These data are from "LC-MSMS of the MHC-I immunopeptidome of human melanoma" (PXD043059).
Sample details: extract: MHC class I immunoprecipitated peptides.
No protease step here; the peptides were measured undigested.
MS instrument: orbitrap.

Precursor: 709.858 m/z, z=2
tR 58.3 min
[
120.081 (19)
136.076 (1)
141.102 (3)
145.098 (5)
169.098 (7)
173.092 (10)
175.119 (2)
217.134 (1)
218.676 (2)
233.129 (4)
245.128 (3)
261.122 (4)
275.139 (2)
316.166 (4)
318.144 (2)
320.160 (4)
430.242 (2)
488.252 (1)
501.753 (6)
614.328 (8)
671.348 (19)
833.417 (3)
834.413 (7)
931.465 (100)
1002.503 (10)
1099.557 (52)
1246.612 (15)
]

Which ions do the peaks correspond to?
y1 (175.119) | y4 (430.242) | y6 (614.328) | y7 (671.348) | y8 (834.413) | y9 (931.465) | y10 (1002.503) | y10++ (501.753) | y11 (1099.557) | b2 (173.092) | b3 (320.160) | b5 (488.252) | y2-NH3 (245.128) | y3-NH3 (316.166) | a2 (145.098) | internal-PA-CO (141.102) | internal-PA (169.098) | internal-PY-CO (233.129) | internal-PY (261.122) | internal-PYG (318.144) | imm F (120.081) | imm Y (136.076)

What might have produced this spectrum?
1. TAFPAPYGPSPASR, probability 0.99

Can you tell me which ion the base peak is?
Assignment for m/z 931.465: y9, i.e. the last 9 residues (PYGPSPASR), charge 1+.

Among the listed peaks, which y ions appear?
y1, y4, y6, y7, y8, y9, y10 and y11.

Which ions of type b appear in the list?
b2, b3 and b5.